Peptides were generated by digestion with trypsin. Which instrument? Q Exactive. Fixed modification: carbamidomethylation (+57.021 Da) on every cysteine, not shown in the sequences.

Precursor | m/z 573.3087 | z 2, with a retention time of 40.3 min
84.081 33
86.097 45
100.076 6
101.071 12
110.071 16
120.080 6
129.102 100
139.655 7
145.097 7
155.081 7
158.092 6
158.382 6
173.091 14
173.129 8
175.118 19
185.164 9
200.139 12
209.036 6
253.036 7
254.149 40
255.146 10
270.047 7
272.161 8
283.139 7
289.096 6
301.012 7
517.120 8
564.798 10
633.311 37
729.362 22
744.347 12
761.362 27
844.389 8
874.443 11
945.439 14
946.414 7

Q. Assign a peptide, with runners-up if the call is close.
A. ATVLQGLCQR
How sure: 99%

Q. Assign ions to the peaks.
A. 86.097 immonium L/I | 254.149 b(3)-H2O+ | 633.311 y(5)+ | 761.362 y(6)+ | 175.118 y(1)+ | 173.091 b(2)+ | 744.347 y(6)-NH3+ | 101.071 immonium Q | 874.443 y(7)+ | 564.798 precursor-NH3++ | 272.161 b(3)+ | 155.081 b(2)-H2O+ | 145.097 a(2)+ | 289.096 int CQ | 158.092 y(1)-NH3+

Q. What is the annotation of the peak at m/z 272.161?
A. It is b(3)+ at m/z 272.161: the first 3 residues (ATV), charge 1+.

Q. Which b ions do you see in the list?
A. b2 and b3.

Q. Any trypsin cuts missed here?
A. No, none.